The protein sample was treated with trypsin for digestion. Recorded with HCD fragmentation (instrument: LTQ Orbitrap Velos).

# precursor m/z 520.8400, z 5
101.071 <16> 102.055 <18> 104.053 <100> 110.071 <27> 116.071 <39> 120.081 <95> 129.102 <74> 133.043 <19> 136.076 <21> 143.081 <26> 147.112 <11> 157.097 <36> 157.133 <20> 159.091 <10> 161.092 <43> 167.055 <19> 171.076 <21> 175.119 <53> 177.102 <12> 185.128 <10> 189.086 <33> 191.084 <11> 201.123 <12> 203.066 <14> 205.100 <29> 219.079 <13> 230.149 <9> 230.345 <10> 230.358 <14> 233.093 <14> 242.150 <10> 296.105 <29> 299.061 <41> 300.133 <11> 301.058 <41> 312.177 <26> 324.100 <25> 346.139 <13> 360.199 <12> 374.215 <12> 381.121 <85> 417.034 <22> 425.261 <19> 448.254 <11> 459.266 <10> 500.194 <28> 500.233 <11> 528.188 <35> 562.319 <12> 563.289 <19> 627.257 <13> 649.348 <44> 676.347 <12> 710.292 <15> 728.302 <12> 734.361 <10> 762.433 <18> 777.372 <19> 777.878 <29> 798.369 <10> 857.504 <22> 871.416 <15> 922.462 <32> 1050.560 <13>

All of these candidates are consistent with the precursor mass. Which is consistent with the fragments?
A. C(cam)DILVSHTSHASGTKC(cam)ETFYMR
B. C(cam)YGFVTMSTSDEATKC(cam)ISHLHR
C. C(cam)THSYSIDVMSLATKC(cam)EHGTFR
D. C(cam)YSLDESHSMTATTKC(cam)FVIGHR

Choice B, C(cam)YGFVTMSTSDEATKC(cam)ISHLHR.

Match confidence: 99%
Assignments: {"102.055": "imm. E", "104.053": "imm. M", "110.071": "imm. H", "120.081": "imm. F", "133.043": "a1", "136.076": "imm. Y", "161.092": "internal-ST-CO", "171.076": "internal-ST-H2O", "175.119": "y1", "189.086": "internal-ST", "191.084": "internal-MS-CO", "201.123": "internal-VT", "203.066": "internal-SD", "205.100": "internal-TM-CO", "219.079": "internal-MS", "230.149": "internal-TK", "233.093": "internal-TM", "296.105": "a2", "312.177": "y2", "324.100": "b2", "381.121": "b3", "425.261": "y3", "500.194": "a4", "528.188": "b4", "562.319": "y4", "627.257": "b5", "649.348": "y5", "676.347": "y11++", "710.292": "b6-H2O", "728.302": "b6", "762.433": "y6", "777.372": "y13++", "777.878": "y13++ isotope", "871.416": "y15++", "922.462": "y7", "1050.560": "y8"}